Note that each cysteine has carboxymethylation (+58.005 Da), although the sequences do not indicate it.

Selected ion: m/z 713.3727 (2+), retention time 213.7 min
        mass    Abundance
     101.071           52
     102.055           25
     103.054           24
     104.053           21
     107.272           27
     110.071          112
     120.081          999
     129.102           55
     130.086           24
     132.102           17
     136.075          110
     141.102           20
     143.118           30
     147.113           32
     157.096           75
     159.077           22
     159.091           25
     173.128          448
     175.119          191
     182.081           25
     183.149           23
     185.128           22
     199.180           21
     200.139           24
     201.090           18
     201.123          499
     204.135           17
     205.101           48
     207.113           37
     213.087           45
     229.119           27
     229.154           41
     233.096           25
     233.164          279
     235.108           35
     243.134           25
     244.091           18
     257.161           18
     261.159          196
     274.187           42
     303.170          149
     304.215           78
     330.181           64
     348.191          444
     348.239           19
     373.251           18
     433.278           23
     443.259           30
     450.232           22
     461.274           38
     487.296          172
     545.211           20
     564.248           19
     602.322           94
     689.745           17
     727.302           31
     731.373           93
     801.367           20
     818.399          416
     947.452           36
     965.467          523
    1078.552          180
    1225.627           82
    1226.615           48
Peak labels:
| m/z | ion |
|---|---|
| 175.12 | y1 |
| 274.19 | y2 |
| 373.25 | y3 |
| 487.30 | y4 |
| 602.32 | y5 |
| 731.37 | y6 |
| 818.40 | y7 |
| 965.47 | y8 |
| 1078.55 | y9 |
| 1225.63 | y10 |
| 201.12 | b2 |
| 348.19 | b3 |
| 461.27 | b4 |
| 257.16 | y2-17 |
| 801.37 | y7-17 |
| 947.45 | y8-18 |
| 330.18 | b3-18 |
| 443.26 | b4-18 |
| 173.13 | a2 |
| 433.28 | a4 |
| 207.11 | int FS-28 |
| 233.16 | int LF-28 |
| 235.11 | int FS |
| 261.16 | int LF |
| 102.06 | immonium E |
| 120.08 | immonium F |
Shortlist: {"SLFLFSEDNVVR": "99%"}
Modified residues: none
Molecular formula: C65H100N16O20
Calculated monoisotopic mass: 1424.7300 Da
Share of listed intensity explained: 78%
Backbone bonds with an ion: 10 of 11
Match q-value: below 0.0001
Precursor neutral mass: 1424.731 Da
Stretches of unproven order: S1-L2

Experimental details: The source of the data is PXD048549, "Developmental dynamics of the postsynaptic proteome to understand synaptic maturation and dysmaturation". The study's record names Callithrix jacchus and Mus musculus. Recorded for this sample: health: normal; time: adult; extract: postsynaptic density fraction. Peptides were produced with trypsin as the protease. The peptide ions were fragmented by HCD; the mass spectrometer was Q Exactive HF-X.